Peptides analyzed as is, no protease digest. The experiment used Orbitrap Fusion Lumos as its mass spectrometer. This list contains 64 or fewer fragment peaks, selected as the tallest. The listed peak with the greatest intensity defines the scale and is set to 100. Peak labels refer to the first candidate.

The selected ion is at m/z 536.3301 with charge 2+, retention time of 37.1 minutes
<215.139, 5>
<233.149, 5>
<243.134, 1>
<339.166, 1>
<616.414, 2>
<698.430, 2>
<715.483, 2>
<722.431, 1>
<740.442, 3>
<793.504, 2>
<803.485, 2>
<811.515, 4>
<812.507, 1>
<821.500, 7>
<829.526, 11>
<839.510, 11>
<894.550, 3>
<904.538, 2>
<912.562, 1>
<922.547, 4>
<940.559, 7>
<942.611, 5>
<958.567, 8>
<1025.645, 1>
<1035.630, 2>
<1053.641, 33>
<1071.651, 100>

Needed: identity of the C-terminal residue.
L/I = leucine or isoleucine.

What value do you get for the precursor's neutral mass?
1070.646 Da [(m/z − 1.00728) × 2].

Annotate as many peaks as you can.
ion	m/z
a2	215.14
y2	233.15
b2	243.13
b3-H2O	339.17
y5	616.41
y6	715.48
b6-H2O	722.43
b6	740.44
y7-H2O	811.52
y7-NH3	812.51
b7-H2O	821.50
y7	829.53
b7	839.51
a8	912.56
b8-H2O	922.55
b8	940.56
y8	942.61
precursor	1071.65

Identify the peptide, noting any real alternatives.
#1 ELNVRKVTL - 0.99

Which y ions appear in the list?
y2, y5, y6, y7 and y8.